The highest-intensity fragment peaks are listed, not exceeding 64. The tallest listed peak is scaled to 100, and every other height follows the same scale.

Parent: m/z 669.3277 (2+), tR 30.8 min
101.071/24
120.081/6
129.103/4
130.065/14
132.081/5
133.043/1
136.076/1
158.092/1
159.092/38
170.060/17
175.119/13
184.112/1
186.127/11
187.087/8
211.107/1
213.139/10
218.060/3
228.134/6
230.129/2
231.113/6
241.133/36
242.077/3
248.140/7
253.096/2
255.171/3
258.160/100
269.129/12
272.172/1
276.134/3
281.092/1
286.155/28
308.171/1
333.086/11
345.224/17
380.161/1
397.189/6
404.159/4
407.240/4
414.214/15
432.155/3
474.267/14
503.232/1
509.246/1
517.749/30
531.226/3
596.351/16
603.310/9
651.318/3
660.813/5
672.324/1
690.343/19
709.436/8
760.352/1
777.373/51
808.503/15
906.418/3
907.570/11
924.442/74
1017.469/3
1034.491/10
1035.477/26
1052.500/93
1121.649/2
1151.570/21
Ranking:
1. WVQFSSEEGLR (99%)
Molecular formula: C60H88N16O19; Calculated monoisotopic mass: 1336.6412 Da; Share of listed intensity explained: 72%; Protein match: SRA stem-loop-interacting RNA-binding protein, mitochondrial (SLIRP, Q9GZT3); Protein positions: 64-74; Organism: Homo sapiens; Stretches of unproven order: G9-L10
Peak labels:
101.071/24 = Imm-Q
120.081/6 = Imm-F
129.103/4 = unknown
130.065/14 = unknown
132.081/5 = unknown
133.043/1 = unknown
136.076/1 = unknown
158.092/1 = y1-NH3
159.092/38 = Imm-W
170.060/17 = unknown
175.119/13 = y1
184.112/1 = unknown
186.127/11 = unknown
187.087/8 = unknown
211.107/1 = unknown
213.139/10 = unknown
218.060/3 = unknown
228.134/6 = int. VQ
230.129/2 = unknown
231.113/6 = unknown
241.133/36 = unknown
242.077/3 = unknown
248.140/7 = int. QF-CO
253.096/2 = unknown
255.171/3 = unknown
258.160/100 = a2
269.129/12 = unknown
272.172/1 = unknown
276.134/3 = int. QF
281.092/1 = unknown
286.155/28 = b2
308.171/1 = unknown
333.086/11 = unknown
345.224/17 = y3
380.161/1 = unknown
397.189/6 = b3-NH3
404.159/4 = unknown
407.240/4 = unknown
414.214/15 = b3
432.155/3 = unknown
474.267/14 = y4
503.232/1 = unknown
509.246/1 = unknown
517.749/30 = y9-H2O++
531.226/3 = unknown
596.351/16 = unknown
603.310/9 = y5
651.318/3 = unknown
660.813/5 = prec-NH3++
672.324/1 = unknown
690.343/19 = y6
709.436/8 = unknown
760.352/1 = y7-NH3
777.373/51 = y7
808.503/15 = unknown
906.418/3 = unknown
907.570/11 = unknown
924.442/74 = y8
1017.469/3 = unknown
1034.491/10 = y9-H2O
1035.477/26 = y9-NH3
1052.500/93 = y9
1121.649/2 = unknown
1151.570/21 = y10

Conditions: The sample was obtained from Homo sapiens. The sample: run type: fraction series; strain: Hep3B; material: cells; health: hepatocellular carcinoma; method: Q Exactive, data-dependent LC-MS/MS; fraction: fraction 7. Acquired with HCD fragmentation.